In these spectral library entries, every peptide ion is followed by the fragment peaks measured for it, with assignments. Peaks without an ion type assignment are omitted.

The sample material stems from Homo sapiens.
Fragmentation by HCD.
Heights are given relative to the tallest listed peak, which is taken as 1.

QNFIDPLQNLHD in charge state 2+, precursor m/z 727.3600
110.07 <0.10> (imm. H)
120.08 <0.41> (imm. F)
225.10 <0.18> (b2-H2O)
226.08 <0.18> (b2-NH3)
243.11 <0.33> (b2)
253.09 <0.03> (y2-H2O)
271.10 <0.27> (y2)
339.20 <0.07> (int PLQ)
372.17 <0.15> (b3-H2O)
373.15 <0.38> (b3-NH3)
376.19 <0.06> (int FID)
384.19 <0.06> (y3)
390.18 <0.29> (b3)
418.71 <0.07> (y7^2+)
453.25 <0.08> (int PLQN)
454.23 <0.03> (int DPLQ)
485.25 <0.09> (b4-H2O)
486.24 <0.07> (b4-NH3)
498.23 <0.14> (y4)
566.33 <0.12> (int PLQNL)
600.28 <0.32> (b5-H2O)
608.28 <0.04> (y5-H2O)
609.26 <0.09> (y5-NH3)
618.29 <0.03> (b5)
626.29 <0.10> (y5)
703.39 <0.12> (int PLQNLH)
718.35 <0.14> (prec-H2O^2+)
739.37 <0.07> (y6)
818.41 <0.11> (y7-H2O)
836.42 <1.00> (y7)
933.43 <0.05> (y8-H2O)
934.43 <0.05> (y8-NH3)
951.45 <0.47> (y8)
1052.52 <0.04> (b9-H2O)
1064.54 <0.16> (y9)
1165.60 <0.06> (b10-H2O)
1211.60 <0.14> (y10)
Confidence in the match: 0.90